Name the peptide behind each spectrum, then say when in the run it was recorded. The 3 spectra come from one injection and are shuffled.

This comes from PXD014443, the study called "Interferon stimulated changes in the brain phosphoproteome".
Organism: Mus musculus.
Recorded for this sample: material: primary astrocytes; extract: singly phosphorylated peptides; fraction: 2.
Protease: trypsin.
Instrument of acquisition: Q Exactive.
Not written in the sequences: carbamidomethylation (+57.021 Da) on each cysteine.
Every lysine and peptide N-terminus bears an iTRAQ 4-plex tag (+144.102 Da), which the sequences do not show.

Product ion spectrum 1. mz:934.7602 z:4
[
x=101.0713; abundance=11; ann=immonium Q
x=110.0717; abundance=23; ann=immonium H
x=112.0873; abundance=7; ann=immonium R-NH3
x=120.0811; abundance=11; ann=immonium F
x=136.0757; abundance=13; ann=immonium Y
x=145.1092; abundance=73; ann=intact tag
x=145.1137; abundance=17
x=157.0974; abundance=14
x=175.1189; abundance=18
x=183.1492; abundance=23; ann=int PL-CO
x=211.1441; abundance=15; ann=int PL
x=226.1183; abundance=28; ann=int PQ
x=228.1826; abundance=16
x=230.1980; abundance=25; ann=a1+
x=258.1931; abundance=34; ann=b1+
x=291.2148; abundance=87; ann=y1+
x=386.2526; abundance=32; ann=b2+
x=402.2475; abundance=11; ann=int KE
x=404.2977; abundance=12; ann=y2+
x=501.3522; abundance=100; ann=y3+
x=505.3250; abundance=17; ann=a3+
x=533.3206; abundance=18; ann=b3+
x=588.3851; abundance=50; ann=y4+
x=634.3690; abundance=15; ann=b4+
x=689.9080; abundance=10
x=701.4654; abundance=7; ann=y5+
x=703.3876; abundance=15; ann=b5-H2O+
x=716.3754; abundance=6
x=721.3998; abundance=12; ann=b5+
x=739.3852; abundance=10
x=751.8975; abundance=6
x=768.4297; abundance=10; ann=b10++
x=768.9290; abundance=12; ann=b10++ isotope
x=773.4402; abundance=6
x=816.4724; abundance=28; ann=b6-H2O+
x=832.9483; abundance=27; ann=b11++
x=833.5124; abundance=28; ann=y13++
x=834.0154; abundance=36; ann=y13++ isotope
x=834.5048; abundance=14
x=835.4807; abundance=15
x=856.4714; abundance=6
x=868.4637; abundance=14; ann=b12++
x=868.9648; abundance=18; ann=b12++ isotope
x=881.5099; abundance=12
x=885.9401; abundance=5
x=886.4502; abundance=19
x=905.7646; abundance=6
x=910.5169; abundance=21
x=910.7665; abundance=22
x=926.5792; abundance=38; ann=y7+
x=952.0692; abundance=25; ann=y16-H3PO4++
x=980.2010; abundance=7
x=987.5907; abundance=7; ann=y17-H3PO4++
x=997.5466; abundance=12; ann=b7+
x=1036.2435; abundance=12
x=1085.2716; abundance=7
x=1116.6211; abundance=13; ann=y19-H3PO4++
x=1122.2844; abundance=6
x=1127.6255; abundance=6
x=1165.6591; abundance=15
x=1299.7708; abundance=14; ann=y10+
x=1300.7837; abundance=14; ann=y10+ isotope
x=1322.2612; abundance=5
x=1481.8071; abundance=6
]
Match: IQFTSLYHKEEAPAS[Phospho]PLRPLYPQISPLK - very high, 99%
Retention time: 143.1 min

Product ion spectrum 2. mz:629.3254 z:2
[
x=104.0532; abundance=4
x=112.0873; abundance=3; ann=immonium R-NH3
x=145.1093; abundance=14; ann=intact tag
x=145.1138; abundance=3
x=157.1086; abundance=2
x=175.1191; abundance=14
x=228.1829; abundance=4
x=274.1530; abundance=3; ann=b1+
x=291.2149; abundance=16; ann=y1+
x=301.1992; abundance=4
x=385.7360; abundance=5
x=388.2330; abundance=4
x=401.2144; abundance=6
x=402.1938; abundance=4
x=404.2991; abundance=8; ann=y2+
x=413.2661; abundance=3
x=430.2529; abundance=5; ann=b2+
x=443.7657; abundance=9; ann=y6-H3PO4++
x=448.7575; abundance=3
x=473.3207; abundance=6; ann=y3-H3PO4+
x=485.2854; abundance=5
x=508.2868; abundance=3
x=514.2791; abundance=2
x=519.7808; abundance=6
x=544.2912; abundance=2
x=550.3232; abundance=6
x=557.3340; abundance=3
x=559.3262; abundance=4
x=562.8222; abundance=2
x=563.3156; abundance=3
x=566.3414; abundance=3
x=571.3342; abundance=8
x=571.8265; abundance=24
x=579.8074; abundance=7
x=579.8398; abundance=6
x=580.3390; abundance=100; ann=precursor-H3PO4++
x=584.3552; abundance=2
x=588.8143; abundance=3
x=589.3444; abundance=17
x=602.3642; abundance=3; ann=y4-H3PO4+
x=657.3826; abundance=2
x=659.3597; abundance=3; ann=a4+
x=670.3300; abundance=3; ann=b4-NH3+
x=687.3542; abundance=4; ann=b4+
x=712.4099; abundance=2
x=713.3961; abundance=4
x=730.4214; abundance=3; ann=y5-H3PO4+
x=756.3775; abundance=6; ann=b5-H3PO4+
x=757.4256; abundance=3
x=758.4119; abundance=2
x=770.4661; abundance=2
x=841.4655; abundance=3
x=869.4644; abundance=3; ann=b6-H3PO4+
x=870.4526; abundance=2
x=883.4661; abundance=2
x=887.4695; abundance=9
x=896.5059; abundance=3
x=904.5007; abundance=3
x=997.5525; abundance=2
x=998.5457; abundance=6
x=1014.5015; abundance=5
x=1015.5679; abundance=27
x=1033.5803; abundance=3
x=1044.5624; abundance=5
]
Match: ERQES[Phospho]LK - very high, 99%
Retention time: 43.1 min

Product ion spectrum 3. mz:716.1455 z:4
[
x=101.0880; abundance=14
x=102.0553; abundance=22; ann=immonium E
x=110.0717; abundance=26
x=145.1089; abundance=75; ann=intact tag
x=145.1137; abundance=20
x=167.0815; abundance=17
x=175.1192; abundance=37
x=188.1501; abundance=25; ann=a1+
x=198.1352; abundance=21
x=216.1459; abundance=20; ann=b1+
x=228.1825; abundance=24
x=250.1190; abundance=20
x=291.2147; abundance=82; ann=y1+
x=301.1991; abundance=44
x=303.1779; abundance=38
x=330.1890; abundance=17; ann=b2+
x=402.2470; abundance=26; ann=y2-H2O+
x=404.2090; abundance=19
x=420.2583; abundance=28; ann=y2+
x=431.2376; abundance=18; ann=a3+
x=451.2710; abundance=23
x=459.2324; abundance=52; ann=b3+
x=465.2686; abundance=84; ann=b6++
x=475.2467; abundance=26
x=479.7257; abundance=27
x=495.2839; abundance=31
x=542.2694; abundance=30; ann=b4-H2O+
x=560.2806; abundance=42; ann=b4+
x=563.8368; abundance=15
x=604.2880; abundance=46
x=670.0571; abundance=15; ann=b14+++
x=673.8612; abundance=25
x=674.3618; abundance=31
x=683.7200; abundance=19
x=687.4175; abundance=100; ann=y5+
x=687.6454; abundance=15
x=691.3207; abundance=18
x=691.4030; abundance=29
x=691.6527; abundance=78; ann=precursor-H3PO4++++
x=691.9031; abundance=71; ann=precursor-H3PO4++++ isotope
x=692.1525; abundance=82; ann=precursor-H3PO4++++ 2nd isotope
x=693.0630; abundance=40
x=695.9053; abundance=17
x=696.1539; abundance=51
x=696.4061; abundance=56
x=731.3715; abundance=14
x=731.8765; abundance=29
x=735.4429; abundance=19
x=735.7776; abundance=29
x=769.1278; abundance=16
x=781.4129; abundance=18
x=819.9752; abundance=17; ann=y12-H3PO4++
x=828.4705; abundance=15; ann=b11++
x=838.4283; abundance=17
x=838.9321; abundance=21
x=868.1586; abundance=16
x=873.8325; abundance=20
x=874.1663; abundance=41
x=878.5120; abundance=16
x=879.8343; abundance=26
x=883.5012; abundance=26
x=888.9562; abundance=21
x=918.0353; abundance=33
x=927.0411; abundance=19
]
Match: ANETPKPVEKEVPRS[Phospho]PGIEK - very high, 99%
Retention time: 74.2 min